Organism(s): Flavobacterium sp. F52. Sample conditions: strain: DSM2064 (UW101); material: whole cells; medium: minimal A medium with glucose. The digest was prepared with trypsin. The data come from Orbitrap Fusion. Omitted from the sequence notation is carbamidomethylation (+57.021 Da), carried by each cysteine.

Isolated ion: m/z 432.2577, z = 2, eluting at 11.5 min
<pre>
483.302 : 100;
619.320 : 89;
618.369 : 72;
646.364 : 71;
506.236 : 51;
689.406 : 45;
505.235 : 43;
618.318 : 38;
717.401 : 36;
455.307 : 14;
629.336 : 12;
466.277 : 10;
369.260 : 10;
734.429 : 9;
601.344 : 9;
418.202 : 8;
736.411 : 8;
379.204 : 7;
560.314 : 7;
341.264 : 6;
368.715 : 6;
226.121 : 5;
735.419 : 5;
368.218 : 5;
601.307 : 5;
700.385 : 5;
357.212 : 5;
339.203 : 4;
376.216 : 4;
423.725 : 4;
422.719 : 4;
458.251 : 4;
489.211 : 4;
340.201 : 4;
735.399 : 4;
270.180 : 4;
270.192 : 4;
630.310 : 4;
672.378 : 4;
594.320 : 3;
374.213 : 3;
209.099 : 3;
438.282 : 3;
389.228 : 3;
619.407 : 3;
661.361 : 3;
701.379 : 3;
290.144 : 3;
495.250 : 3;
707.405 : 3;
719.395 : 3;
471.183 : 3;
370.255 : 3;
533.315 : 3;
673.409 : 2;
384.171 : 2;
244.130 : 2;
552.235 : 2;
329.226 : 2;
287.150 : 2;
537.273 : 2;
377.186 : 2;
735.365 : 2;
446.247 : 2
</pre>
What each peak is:
m/z 495.250: y4
m/z 594.320: y5 +V
m/z 707.405: y6 +I
m/z 270.192: b2 +RI
m/z 369.260: b3 +V
m/z 483.302: b4 +N
m/z 646.364: b5 +Y
m/z 717.401: b6 +A
m/z 466.277: b4-NH3
m/z 629.336: b5-NH3
m/z 341.264: a3
m/z 455.307: a4
m/z 618.369: a5
m/z 689.406: a6
Suggested sequence: RIVNYAK (prob. 0.99)
Formula: C39H66N12O10
Calculated mass: 862.5025 Da
Precursor neutral mass: 862.501 Da